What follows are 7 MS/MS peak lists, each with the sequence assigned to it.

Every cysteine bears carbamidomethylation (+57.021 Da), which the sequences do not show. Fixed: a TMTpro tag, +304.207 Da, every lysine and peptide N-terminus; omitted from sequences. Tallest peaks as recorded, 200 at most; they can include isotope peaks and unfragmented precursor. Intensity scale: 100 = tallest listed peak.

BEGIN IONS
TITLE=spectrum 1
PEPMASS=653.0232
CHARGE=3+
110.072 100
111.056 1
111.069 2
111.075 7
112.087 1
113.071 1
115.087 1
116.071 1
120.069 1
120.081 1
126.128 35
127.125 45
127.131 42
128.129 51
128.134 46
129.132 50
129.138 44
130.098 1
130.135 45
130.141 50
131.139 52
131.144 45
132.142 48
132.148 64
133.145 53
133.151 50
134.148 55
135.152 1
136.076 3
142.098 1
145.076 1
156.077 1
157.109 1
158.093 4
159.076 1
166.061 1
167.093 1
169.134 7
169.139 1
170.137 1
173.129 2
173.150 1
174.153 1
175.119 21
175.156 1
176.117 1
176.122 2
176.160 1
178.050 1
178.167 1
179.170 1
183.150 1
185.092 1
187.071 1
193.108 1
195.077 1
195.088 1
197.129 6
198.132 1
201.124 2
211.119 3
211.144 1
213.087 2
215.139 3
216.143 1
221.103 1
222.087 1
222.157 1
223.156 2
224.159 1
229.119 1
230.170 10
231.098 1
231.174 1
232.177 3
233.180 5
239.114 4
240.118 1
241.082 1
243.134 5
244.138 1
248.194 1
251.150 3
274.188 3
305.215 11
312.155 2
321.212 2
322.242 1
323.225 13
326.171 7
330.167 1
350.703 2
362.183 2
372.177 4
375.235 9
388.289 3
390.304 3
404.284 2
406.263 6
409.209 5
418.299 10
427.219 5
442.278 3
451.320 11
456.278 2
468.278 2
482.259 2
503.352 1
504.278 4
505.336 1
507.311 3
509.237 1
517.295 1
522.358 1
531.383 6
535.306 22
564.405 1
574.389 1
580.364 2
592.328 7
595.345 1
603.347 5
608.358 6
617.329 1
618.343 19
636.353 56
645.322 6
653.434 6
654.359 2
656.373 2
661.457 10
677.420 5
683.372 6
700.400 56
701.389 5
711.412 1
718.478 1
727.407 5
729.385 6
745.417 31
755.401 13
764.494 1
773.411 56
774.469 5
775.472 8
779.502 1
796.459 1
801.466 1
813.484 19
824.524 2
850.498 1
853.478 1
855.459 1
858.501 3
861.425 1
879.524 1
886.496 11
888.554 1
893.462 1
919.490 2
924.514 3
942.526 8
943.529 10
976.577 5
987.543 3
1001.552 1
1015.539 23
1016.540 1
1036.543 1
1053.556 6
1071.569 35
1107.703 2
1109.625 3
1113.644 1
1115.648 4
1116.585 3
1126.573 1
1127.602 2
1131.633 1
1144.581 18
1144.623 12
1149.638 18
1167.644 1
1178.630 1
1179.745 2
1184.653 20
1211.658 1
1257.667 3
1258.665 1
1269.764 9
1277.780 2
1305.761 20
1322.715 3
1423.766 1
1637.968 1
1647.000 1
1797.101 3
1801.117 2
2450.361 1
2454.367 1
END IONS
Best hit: TETHLEELPVETVR - confident
PTMs: only the fixed ones
Elemental formula: C79[13C]7H142N20[15N]2O29
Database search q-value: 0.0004
Organism: Python bivittatus
Neutral mass: 1956.048 Da
Marked peaks: imm H 110.07; imm H iso1 111.08; imm R-NH3 112.09; tag reporter 126.13; tag reporter 127.13; tag reporter 127.13; tag reporter 128.13; tag reporter 128.13; tag reporter 129.13; tag reporter 129.14; tag reporter 130.14; tag reporter 130.14; tag reporter 131.14; tag reporter 131.14; tag reporter 132.14; tag reporter 132.15; tag reporter 133.15; tag reporter 133.15; tag reporter 134.15; tag reporter 135.15; y1-H2O+ 157.11; y1-NH3+ 158.09; internal-PV-CO 169.13; internal-PV-CO iso1 170.14; internal-TV-CO 173.13; y1+ 175.12; y1+ iso1 176.12; internal-LP-CO 183.15; internal-PV 197.13; internal-PV iso1 198.13; internal-TV 201.12; internal-TH-CO 211.12; internal-LP 211.14; internal-ET-H2O 213.09; internal-LE-CO 215.14; internal-LE-CO iso1 216.14; internal-TH-H2O 221.10; internal-HL-CO 223.16; internal-HL-CO iso1 224.16; internal-VE 229.12; internal-ET 231.10; internal-TH 239.11; internal-TH iso1 240.12; internal-LE 243.13; internal-LE iso1 244.14; internal-HL 251.15; y2+ 274.19; whole tag 305.22; internal-VET-H2O 312.16; internal-PVE 326.17; internal-VET 330.17; y6++ 350.70; internal-LEE 372.18; y3+ 375.24; b1+ 406.26; internal-PVET 427.22; y4+ 504.28; a2+ 507.31; internal-HLEE 509.24; b2-H2O+ 517.30; b2+ 535.31; y5+ 603.35; a3+ 608.36; b3-H2O+ 618.34; b3+ 636.35; y6-NH3+ 683.37; y6+ 700.40; a4+ 745.42; b4-H2O+ 755.40; b4+ 773.41; y7-NH3+ 796.46; y7+ 813.48; a5+ 858.50; b5+ 886.50; y8-H2O+ 924.51; y8+ 942.53; a6+ 987.54; b6+ 1015.54; b6+ iso1 1016.54; y9-H2O+ 1053.56; y9+ 1071.57; a7+ 1116.59; b7-H2O+ 1126.57; b7+ 1144.58; y10+ 1184.65; b8+ 1257.67; b8+ iso1 1258.67

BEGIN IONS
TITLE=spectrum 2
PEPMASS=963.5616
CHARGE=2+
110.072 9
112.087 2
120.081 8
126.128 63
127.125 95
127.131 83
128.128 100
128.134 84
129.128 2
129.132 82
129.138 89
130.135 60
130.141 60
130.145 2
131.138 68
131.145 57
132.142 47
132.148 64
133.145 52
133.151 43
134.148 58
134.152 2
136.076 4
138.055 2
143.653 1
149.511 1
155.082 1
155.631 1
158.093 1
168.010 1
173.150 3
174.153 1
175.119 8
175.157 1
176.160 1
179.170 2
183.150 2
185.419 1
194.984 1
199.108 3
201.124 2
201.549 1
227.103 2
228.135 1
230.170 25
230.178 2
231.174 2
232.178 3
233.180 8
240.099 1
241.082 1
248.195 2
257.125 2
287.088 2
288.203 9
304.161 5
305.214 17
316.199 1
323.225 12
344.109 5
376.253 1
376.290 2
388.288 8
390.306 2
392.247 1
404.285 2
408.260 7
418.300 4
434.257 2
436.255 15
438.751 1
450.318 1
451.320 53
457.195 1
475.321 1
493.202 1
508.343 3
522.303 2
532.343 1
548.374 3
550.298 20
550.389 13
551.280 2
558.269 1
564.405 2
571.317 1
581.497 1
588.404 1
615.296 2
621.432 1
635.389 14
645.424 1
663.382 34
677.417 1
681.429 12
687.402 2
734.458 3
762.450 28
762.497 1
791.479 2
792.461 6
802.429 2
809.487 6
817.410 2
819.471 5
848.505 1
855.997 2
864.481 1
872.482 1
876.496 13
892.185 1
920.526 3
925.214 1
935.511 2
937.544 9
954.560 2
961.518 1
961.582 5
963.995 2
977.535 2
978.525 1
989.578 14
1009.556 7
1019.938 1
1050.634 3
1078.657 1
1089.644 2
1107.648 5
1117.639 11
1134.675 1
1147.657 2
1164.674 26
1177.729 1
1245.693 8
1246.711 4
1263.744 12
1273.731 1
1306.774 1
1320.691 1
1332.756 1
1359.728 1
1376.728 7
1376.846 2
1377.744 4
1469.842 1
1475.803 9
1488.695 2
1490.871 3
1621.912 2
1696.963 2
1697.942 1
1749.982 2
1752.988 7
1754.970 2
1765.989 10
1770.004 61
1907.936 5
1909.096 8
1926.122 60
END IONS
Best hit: MNIVGGLQQMVK - confident
PTMs: only the fixed ones
Elemental formula: C72[13C]14H150N18[15N]4O22S2
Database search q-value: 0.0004
Organism: Python bivittatus
Neutral mass: 1925.109 Da
Marked peaks: tag reporter 126.13; tag reporter 127.13; tag reporter 127.13; tag reporter 128.13; tag reporter 128.13; tag reporter 129.13; tag reporter 129.13; tag reporter 129.14; tag reporter 130.14; tag reporter 130.14; tag reporter 130.15; tag reporter 131.14; tag reporter 131.15; tag reporter 132.14; tag reporter 132.15; tag reporter 133.15; tag reporter 133.15; tag reporter 134.15; tag reporter 134.15; internal-NI 228.14; internal-QQ 257.13; whole tag 305.21; a1+ 408.26; b1+ 436.26; y1+ 451.32; a2+ 522.30; b2+ 550.30; y2+ 550.39; a3+ 635.39; b3+ 663.38; y3+ 681.43; a4+ 734.46; b4+ 762.45; y4-H2O+ 791.48; y4-NH3+ 792.46; y4+ 809.49; b5+ 819.47; b6+ 876.50; y5-NH3+ 920.53; y5+ 937.54; prec-H2O++ 954.56; a7+ 961.58; b7+ 989.58; y6+ 1050.63; a8+ 1089.64; y7+ 1107.65; b8+ 1117.64; y8-NH3+ 1147.66; y8+ 1164.67; b9+ 1245.69; y9+ 1263.74; b10+ 1376.73; b11+ 1475.80; y11+ 1490.87; prec+ 1926.12

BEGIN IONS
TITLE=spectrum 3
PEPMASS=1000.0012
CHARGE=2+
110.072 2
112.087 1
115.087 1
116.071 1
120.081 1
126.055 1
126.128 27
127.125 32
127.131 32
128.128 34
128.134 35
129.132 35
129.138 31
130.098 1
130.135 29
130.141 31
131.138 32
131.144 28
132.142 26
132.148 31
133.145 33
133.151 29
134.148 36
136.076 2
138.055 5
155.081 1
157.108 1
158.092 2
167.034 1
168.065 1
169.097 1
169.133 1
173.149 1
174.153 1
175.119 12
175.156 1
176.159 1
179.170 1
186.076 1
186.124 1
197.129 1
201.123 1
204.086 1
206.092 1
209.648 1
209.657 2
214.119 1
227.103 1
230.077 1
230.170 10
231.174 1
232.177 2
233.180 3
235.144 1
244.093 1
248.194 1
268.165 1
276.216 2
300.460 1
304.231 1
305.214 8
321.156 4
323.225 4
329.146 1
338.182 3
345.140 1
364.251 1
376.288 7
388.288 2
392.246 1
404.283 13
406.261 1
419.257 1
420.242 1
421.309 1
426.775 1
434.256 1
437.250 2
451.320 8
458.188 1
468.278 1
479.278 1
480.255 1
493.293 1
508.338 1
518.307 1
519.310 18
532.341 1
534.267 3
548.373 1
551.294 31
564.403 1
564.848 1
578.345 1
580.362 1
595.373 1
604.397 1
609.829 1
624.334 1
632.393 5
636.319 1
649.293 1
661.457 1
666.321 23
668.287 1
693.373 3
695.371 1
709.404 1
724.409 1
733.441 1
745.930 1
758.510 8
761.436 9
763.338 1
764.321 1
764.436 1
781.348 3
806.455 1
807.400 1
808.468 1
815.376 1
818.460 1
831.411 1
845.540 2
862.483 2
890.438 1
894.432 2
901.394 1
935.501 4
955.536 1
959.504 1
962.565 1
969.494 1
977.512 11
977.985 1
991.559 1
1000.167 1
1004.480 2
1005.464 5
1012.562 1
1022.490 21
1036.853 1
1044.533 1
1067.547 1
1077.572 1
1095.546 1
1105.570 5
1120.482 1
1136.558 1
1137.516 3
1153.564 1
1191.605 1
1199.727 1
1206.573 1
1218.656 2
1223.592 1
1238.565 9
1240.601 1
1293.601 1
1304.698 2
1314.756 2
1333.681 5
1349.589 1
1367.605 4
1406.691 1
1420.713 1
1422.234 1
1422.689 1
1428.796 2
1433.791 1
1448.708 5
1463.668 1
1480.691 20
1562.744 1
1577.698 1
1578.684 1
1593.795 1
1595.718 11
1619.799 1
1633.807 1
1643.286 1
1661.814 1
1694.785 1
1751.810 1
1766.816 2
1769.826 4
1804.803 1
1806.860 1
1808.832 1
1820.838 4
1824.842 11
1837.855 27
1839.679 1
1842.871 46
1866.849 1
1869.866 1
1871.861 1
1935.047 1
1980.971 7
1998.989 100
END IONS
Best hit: VDLETDQLDDNVYR - confident
PTMs: only the fixed ones
Elemental formula: C79[13C]7H136N20[15N]2O32
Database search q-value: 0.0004
Organism: Python bivittatus
Neutral mass: 1997.988 Da
Marked peaks: imm R-NH3 112.09; tag reporter 126.13; tag reporter 127.13; tag reporter 127.13; tag reporter 128.13; tag reporter 128.13; tag reporter 129.13; tag reporter 129.14; tag reporter 130.14; tag reporter 130.14; tag reporter 131.14; tag reporter 131.14; tag reporter 132.14; tag reporter 132.15; tag reporter 133.15; tag reporter 133.15; tag reporter 134.15; imm Y 136.08; y1-H2O+ 157.11; y1-NH3+ 158.09; y1+ 175.12; internal-NV-CO 186.12; internal-NV 214.12; internal-DN 230.08; internal-DQ 244.09; whole tag 305.21; y2-NH3+ 321.16; internal-DNV 329.15; y2+ 338.18; internal-TDQ 345.14; a1+ 376.29; b1+ 404.28; y3+ 437.25; internal-LDDN 458.19; b2+ 519.31; y4-NH3+ 534.27; y4+ 551.29; a3+ 604.40; b3+ 632.39; y5-NH3+ 649.29; y5+ 666.32; a4+ 733.44; b4+ 761.44; y6-H2O+ 763.34; y6-NH3+ 764.32; y6+ 781.35; b5+ 862.48; y7+ 894.43; b6-H2O+ 959.50; b6+ 977.51; y8-H2O+ 1004.48; y8-NH3+ 1005.46; y8+ 1022.49; a7+ 1077.57; b7+ 1105.57; y9-NH3+ 1120.48; y9+ 1137.52; b8+ 1218.66; y10+ 1238.57; b9+ 1333.68; y11-H2O+ 1349.59; y11+ 1367.61; a10+ 1420.71; b10+ 1448.71; y12-NH3+ 1463.67; y12+ 1480.69; b11+ 1562.74; y13-H2O+ 1577.70; y13-NH3+ 1578.68; y13+ 1595.72; b12+ 1661.81; b13-H2O+ 1806.86; prec+ 1998.99

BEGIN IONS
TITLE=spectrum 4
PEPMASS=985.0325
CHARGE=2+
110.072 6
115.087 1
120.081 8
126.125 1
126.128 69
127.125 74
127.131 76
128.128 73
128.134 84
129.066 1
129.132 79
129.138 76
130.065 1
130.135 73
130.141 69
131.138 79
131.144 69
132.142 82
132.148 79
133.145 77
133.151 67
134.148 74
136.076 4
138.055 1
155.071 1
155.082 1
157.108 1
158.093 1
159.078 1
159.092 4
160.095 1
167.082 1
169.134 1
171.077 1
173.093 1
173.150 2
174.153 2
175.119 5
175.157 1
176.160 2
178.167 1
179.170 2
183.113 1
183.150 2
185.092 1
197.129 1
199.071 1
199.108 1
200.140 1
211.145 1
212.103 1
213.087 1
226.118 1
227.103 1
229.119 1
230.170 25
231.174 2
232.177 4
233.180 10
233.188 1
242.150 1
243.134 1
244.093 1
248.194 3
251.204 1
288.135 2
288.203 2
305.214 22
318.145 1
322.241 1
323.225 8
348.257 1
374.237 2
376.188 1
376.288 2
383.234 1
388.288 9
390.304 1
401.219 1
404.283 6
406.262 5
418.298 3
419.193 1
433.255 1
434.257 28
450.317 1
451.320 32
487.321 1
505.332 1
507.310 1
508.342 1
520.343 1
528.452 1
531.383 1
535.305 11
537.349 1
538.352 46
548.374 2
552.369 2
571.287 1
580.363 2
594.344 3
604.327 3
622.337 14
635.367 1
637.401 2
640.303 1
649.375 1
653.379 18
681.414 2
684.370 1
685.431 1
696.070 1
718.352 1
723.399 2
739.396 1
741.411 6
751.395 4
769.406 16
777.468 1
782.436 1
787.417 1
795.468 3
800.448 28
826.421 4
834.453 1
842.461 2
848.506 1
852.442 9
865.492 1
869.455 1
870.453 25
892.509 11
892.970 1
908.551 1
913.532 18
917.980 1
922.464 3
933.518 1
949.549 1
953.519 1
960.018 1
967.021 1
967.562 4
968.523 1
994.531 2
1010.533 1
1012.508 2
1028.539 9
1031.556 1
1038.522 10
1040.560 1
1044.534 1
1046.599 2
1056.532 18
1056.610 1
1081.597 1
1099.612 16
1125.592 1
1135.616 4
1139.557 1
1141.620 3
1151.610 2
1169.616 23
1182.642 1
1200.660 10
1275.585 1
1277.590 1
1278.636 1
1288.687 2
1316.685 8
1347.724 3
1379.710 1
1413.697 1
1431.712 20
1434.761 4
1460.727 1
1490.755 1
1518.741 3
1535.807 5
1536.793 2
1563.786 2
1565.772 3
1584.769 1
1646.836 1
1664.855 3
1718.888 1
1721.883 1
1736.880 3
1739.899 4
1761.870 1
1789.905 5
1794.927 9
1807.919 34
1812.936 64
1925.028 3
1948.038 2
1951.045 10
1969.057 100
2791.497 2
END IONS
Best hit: ETSFTWLFDSK - confident
PTMs: only the fixed ones
Elemental formula: C80[13C]14H139N15[15N]4O26
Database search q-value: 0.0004
Organism: Python bivittatus
Neutral mass: 1968.050 Da
Marked peaks: imm F 120.08; tag reporter 126.13; tag reporter 126.13; tag reporter 127.13; tag reporter 127.13; tag reporter 128.13; tag reporter 128.13; tag reporter 129.13; tag reporter 129.14; tag reporter 130.14; tag reporter 130.14; tag reporter 131.14; tag reporter 131.14; tag reporter 132.14; tag reporter 132.15; tag reporter 133.15; tag reporter 133.15; tag reporter 134.15; imm W 159.09; imm W iso1 160.10; internal-TW 288.14; whole tag 305.21; internal-LFD 376.19; internal-TWL 401.22; a1+ 406.26; b1+ 434.26; y1+ 451.32; a2+ 507.31; y2-H2O+ 520.34; b2+ 535.31; y2+ 538.35; a3+ 594.34; b3-H2O+ 604.33; b3+ 622.34; y3-H2O+ 635.37; y3+ 653.38; a4+ 741.41; b4-H2O+ 751.40; b4+ 769.41; y4-H2O+ 782.44; y4+ 800.45; a5+ 842.46; b5-H2O+ 852.44; b5+ 870.45; y5+ 913.53; a6+ 1028.54; b6-H2O+ 1038.52; b6+ 1056.53; y6-H2O+ 1081.60; y6+ 1099.61; a7+ 1141.62; b7-H2O+ 1151.61; b7+ 1169.62; y7-H2O+ 1182.64; y7+ 1200.66; a8+ 1288.69; b8+ 1316.69; y8+ 1347.72; b9-H2O+ 1413.70; b9+ 1431.71; y9+ 1434.76; a10+ 1490.76; b10+ 1518.74; y10+ 1535.81; prec+ 1969.06

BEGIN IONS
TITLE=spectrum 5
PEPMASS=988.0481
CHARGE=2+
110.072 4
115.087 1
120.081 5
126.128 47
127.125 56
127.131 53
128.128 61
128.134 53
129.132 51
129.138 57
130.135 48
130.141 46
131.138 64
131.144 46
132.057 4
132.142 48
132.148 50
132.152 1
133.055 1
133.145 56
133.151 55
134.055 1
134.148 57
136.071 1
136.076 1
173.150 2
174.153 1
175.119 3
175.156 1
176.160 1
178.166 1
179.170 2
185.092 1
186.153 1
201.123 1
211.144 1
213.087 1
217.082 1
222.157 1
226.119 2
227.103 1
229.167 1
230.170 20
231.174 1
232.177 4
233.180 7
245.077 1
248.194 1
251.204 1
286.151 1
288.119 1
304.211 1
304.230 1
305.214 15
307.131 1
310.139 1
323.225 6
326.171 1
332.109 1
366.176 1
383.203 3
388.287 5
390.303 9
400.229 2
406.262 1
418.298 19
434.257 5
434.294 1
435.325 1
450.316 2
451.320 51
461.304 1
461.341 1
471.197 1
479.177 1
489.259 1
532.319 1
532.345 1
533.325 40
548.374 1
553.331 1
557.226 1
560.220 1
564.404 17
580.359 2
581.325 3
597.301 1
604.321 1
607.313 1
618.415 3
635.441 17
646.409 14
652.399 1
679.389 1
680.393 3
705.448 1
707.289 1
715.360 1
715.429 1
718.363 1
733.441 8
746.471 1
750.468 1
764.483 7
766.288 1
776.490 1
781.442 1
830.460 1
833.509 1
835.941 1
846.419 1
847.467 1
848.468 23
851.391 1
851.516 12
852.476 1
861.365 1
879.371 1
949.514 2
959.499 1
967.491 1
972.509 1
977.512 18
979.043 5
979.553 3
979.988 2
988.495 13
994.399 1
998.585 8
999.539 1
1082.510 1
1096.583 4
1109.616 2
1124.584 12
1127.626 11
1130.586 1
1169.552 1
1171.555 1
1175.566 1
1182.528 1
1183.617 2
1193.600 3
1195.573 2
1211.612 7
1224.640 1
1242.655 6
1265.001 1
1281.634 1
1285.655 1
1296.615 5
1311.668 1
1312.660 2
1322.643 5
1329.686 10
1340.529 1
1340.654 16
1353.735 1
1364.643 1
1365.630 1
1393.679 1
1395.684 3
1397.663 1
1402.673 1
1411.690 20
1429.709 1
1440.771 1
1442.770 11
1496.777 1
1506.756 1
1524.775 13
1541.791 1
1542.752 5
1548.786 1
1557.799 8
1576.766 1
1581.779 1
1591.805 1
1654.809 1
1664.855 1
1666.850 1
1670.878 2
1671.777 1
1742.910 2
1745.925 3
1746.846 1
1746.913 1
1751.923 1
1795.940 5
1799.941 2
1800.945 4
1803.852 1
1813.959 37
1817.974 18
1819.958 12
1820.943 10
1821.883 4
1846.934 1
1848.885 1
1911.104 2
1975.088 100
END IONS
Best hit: LDISDEFSEAIK - confident
PTMs: only the fixed ones
Elemental formula: C76[13C]14H145N15[15N]4O29
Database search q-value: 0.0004
Organism: Python bivittatus
Neutral mass: 1974.082 Da
Marked peaks: imm F 120.08; tag reporter 126.13; tag reporter 127.13; tag reporter 127.13; tag reporter 128.13; tag reporter 128.13; tag reporter 129.13; tag reporter 129.14; tag reporter 130.14; tag reporter 130.14; tag reporter 131.14; tag reporter 131.14; tag reporter 132.14; tag reporter 132.15; tag reporter 132.15; tag reporter 133.15; tag reporter 133.15; tag reporter 134.15; internal-IS 201.12; internal-SE 217.08; internal-DE 245.08; internal-SEA 288.12; whole tag 305.21; internal-SDE 332.11; a1+ 390.30; b1+ 418.30; y1-NH3+ 434.29; y1+ 451.32; internal-SDEF 479.18; b2+ 533.33; y2+ 564.40; a3+ 618.42; y3+ 635.44; b3+ 646.41; a4+ 705.45; b4-H2O+ 715.43; b4+ 733.44; y4-H2O+ 746.47; y4+ 764.48; b5-H2O+ 830.46; y5-H2O+ 833.51; b5+ 848.47; y5+ 851.52; a6+ 949.51; b6-H2O+ 959.50; b6+ 977.51; prec-H2O++ 979.04; prec-H2O++ iso1 979.55; y6+ 998.59; a7+ 1096.58; y7-H2O+ 1109.62; b7+ 1124.58; y7+ 1127.63; a8+ 1183.62; b8-H2O+ 1193.60; b8+ 1211.61; y8-H2O+ 1224.64; y8+ 1242.66; y9-H2O+ 1311.67; y9-NH3+ 1312.66; b9-H2O+ 1322.64; y9+ 1329.69; b9+ 1340.65; b10-H2O+ 1393.68; b10+ 1411.69; y10+ 1442.77; a11+ 1496.78; b11-H2O+ 1506.76; b11+ 1524.78; y11+ 1557.80; prec+ 1975.09

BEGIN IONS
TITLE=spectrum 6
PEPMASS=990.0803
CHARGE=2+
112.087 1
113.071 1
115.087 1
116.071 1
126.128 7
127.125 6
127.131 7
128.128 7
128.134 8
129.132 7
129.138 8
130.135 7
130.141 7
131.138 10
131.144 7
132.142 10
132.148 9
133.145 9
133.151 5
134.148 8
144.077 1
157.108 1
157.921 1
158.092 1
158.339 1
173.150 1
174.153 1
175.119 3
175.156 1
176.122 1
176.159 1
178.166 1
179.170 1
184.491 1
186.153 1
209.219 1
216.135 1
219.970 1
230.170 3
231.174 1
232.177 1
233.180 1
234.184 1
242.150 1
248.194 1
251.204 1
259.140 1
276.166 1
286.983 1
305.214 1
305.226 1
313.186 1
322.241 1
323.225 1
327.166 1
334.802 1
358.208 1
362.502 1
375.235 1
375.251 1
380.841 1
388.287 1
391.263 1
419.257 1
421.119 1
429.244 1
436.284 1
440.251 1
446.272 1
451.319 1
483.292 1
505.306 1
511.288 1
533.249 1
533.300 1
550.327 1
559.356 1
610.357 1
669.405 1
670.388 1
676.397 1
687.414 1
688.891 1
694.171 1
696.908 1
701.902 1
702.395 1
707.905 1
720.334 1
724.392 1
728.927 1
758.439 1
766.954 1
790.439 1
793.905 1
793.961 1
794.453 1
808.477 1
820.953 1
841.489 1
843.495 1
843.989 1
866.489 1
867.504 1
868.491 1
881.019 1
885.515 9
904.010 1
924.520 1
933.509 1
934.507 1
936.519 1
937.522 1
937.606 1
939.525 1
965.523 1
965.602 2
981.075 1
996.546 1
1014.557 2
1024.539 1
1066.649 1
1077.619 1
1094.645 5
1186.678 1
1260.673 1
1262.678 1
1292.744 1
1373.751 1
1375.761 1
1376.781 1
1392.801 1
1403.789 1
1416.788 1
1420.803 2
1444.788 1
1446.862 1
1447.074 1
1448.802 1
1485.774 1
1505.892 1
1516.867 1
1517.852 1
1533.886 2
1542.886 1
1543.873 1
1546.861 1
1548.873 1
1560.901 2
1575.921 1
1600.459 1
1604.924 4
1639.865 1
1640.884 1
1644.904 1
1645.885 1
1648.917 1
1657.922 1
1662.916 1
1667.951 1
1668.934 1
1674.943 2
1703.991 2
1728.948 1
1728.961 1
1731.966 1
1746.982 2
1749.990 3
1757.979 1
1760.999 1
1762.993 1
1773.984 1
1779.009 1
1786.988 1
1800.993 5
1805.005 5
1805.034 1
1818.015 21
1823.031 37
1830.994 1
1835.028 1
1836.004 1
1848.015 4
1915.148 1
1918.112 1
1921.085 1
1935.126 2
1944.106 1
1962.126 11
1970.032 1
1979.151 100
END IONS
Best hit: NNKEPTQLAVTR - confident
PTMs: only the fixed ones
Elemental formula: C73[13C]14H149N21[15N]4O26
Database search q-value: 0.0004
Organism: Python bivittatus
Neutral mass: 1978.146 Da
Marked peaks: imm R-NH3 112.09; tag reporter 126.13; tag reporter 127.13; tag reporter 127.13; tag reporter 128.13; tag reporter 128.13; tag reporter 129.13; tag reporter 129.14; tag reporter 130.14; tag reporter 130.14; tag reporter 131.14; tag reporter 131.14; tag reporter 132.14; tag reporter 132.15; tag reporter 133.15; tag reporter 133.15; tag reporter 134.15; y1-H2O+ 157.11; y1-NH3+ 158.09; y1+ 175.12; y1+ iso1 176.12; y2-NH3+ 259.14; y2+ 276.17; whole tag 305.21; y3-NH3+ 358.21; y3+ 375.24; a1+ 391.26; b1+ 419.26; y4-NH3+ 429.24; y4+ 446.27; a2+ 505.31; b2+ 533.30; y5+ 559.36; y6-H2O+ 669.41; y6-NH3+ 670.39; y6+ 687.41; b7-H2O++ 701.90; b8-H2O++ 758.44; b9-H2O++ 793.96; b10-H2O++ 843.50; b10-NH3++ 843.99; y8-H2O+ 867.50; y8-NH3+ 868.49; y8+ 885.52; a3+ 937.61; b3+ 965.60; prec-H2O++ 981.08; y9-H2O+ 996.55; y9+ 1014.56; a4+ 1066.65; b4-NH3+ 1077.62; b4+ 1094.65; b6+ 1292.74; a7+ 1392.80; b7-NH3+ 1403.79; b7+ 1420.80; y10+ 1446.86; a8+ 1505.89; b8-NH3+ 1516.87; b8+ 1533.89; y11-H2O+ 1542.89; y11-NH3+ 1543.87; y11+ 1560.90; b9+ 1604.92; b10+ 1703.99; b11+ 1805.03; prec+ 1979.15

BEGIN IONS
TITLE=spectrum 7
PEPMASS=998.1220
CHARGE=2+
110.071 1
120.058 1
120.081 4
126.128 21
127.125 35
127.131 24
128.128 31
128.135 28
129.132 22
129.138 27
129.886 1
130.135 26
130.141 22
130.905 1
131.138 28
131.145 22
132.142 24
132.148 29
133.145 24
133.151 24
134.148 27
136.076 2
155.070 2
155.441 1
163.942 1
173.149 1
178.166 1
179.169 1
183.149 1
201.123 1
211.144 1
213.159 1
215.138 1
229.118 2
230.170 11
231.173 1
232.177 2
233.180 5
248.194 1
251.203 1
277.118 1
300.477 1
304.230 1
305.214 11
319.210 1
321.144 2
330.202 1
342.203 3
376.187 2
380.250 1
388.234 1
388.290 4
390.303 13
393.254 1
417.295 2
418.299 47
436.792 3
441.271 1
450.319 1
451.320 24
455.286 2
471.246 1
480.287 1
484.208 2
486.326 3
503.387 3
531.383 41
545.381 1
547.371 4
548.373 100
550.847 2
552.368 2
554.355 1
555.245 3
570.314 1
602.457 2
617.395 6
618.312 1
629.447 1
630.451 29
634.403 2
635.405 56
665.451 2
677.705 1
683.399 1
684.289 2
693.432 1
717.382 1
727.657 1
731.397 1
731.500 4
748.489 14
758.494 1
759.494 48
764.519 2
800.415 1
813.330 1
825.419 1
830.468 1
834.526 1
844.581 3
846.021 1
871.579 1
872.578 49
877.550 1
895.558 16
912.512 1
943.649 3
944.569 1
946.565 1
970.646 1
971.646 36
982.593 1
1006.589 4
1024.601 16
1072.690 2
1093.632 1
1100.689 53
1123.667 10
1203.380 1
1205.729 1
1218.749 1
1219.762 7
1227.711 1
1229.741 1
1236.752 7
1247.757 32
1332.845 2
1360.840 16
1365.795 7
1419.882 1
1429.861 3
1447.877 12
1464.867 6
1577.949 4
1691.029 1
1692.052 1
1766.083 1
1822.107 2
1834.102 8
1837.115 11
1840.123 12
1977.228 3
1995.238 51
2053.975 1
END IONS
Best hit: LIVELVEFISPK - confident
PTMs: only the fixed ones
Elemental formula: C83[13C]14H161N15[15N]4O24
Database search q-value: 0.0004
Organism: Python bivittatus
Neutral mass: 1994.229 Da
Marked peaks: imm F 120.08; tag reporter 126.13; tag reporter 127.13; tag reporter 127.13; tag reporter 128.13; tag reporter 128.14; tag reporter 129.13; tag reporter 129.14; tag reporter 130.14; tag reporter 130.14; tag reporter 131.14; tag reporter 131.15; tag reporter 132.14; tag reporter 132.15; tag reporter 133.15; tag reporter 133.15; tag reporter 134.15; internal-IS 201.12; internal-IV 213.16; internal-VE 229.12; internal-EF 277.12; whole tag 305.21; internal-IVE 342.20; internal-VEF 376.19; a1+ 390.30; b1+ 418.30; internal-VELV 441.27; y1+ 451.32; internal-IVEL 455.29; internal-ELVE 471.25; a2+ 503.39; b2+ 531.38; y2+ 548.37; a3+ 602.46; y3-H2O+ 617.40; b3+ 630.45; y3+ 635.41; y9++ 683.40; a4+ 731.50; y4+ 748.49; b4+ 759.49; a5+ 844.58; b5+ 872.58; y5-H2O+ 877.55; y5+ 895.56; a6+ 943.65; b6+ 971.65; y6-H2O+ 1006.59; y6+ 1024.60; a7+ 1072.69; b7+ 1100.69; y7+ 1123.67; y8-H2O+ 1218.75; a8+ 1219.76; b8-H2O+ 1229.74; y8+ 1236.75; b8+ 1247.76; a9+ 1332.85; b9+ 1360.84; y9+ 1365.80; a10+ 1419.88; b10-H2O+ 1429.86; b10+ 1447.88; y10+ 1464.87; y11+ 1577.95; prec+ 1995.24

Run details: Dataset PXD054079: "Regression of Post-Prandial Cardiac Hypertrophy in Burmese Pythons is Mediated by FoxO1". organism=Python bivittatus. The protease here was trypsin. Measured on Q Exactive HF-X. Fragments with a clear isotope pattern were recalculated as singly charged ions.